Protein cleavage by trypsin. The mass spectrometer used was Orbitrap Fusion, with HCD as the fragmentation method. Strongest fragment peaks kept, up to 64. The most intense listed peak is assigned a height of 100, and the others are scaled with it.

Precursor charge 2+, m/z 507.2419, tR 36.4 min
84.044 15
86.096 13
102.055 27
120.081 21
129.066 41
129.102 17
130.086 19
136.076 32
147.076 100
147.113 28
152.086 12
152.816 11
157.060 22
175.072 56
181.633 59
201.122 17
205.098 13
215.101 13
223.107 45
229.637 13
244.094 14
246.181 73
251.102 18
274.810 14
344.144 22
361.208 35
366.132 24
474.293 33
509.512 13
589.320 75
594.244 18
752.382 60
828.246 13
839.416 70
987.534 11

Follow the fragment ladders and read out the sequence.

The precursor ion (m/z 507.2419, charge 2+) has a neutral mass of 1012.469 Da.

y series, C-terminal end first, starting from the mass of water plus a proton (19.018):
y1 147.113: +128.095 = K
y2 246.181: +99.068 = V
y3 361.208: +115.027 = D
y4 474.293: +113.085 = L/I
y5 589.320: +115.027 = D
y6 752.382: +163.062 = Y
y7 839.416: +87.034 = S
Delta mass, final y ion to intact peptide (MH+): 174.06 = perhaps A + C, or S + S (order unknown)

Together the steps give <gap 174.06>SYDLDVK, with each open stretch written as its mass. Mass does not tell L from I, so L stands for either.

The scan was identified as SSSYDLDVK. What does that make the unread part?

The gap of 174.06 is SS, calculated 174.064.
Its calculated mass is 1012.471 Da, and the precursor gives 1012.469.

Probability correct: 99%
Assigned peaks:
- imm(L/I), 86.096
- y1-H2O+, 129.102
- y1-NH3+, 130.086
- imm(Y), 136.076
- a2+, 147.076
- y1+, 147.113
- b2-H2O+, 157.060
- b2+, 175.072
- internal DV, 215.101
- internal SY-CO, 223.107
- b3-H2O+, 244.094
- y2+, 246.181
- internal SY, 251.102
- internal DLD, 344.144
- y3+, 361.208
- internal SYD, 366.132
- y4+, 474.293
- y5+, 589.320
- y6+, 752.382
- y7+, 839.416